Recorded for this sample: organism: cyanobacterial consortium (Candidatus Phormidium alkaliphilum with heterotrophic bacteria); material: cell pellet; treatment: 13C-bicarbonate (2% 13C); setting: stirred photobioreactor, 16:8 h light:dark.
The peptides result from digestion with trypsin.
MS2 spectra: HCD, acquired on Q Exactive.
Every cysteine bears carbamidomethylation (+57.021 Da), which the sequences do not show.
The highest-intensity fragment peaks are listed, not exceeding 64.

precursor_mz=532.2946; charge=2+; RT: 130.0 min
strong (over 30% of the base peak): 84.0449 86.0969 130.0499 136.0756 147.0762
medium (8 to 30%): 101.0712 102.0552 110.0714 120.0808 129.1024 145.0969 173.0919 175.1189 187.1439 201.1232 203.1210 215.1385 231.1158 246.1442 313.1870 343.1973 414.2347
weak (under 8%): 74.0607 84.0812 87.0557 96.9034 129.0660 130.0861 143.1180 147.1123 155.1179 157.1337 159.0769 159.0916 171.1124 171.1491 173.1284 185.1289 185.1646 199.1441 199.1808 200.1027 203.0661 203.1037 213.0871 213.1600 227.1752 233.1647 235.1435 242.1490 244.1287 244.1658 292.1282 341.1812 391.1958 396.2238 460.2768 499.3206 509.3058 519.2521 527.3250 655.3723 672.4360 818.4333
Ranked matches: {"TLQAIQYVQ": "very high, 99%"}
Formula: C48H78N12O15
Theoretical neutral mass: 1062.5710 Da
Cleavages seen: 6 of 8
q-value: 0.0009
Peptide ends: one end was not made by the enzyme
Peaks accounted for: 147.0762: y1; 246.1442: y2; 215.1385: b2; 343.1973: b3; 414.2347: b4; 655.3723: b6; 818.4333: b7; 129.0660: y1-18; 130.0499: y1-17; 391.1958: y3-18; 519.2521: y4-18; 396.2238: b4-18; 509.3058: b5-18; 74.0607: a1; 187.1439: a2; 157.1337: internal AI-28; 185.1289: internal AI; 200.1027: internal QA; 242.1490: internal LQ; 292.1282: internal QY; 313.1870: internal LQA; 84.0449: Q-17 immonium; 86.0969: L/I immonium; 101.0712: Q immonium; 136.0756: Y immonium